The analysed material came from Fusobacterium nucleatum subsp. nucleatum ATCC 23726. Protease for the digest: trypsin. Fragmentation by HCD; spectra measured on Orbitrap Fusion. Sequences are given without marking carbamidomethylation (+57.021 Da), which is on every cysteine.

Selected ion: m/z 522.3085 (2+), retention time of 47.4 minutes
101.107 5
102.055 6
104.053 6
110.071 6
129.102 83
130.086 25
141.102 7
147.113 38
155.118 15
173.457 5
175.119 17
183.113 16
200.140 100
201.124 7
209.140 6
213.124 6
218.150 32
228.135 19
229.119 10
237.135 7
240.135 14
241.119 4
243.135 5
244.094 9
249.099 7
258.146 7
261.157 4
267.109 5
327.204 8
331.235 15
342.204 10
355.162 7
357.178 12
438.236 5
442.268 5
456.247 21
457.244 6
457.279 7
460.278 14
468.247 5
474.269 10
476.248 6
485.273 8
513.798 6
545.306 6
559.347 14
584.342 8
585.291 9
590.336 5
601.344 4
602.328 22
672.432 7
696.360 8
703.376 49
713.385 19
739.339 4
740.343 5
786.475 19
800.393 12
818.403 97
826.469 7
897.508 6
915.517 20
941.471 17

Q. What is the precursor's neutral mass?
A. 1042.602 Da = 2 × (m/z − 1.00728).

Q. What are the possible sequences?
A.
1) KENIVEIAK (0.99)

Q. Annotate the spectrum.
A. a1 101.107, Imm-E 102.055, y1-H2O 129.102, y1-NH3 130.086, y1 147.113, y2-H2O 200.140, y2-NH3 201.124, y2 218.150, b2-H2O 240.135, b2-NH3 241.119, b2 258.146, int(NIV) 327.204, y3 331.235, int(IVE) 342.204, b3-NH3 355.162, int(ENI) 357.178, y4-H2O 442.268, int(ENIV) 456.247, a4 457.279, y4 460.278, b4-NH3 468.247, b4 485.273, precursor-NH3^2+ 513.798, y5 559.347, b5 584.342, y6 672.432, b6-NH3 696.360, b6 713.385, y7 786.475, b7 826.469, b8 897.508, y8 915.517
Likely interfering peptide: NIDTGAGLER, 2+, precursor 523.27. Ions: y1 175.119, b2 228.135, y4 474.269, y5 545.306, y6 602.328, y7 703.376, y8 818.403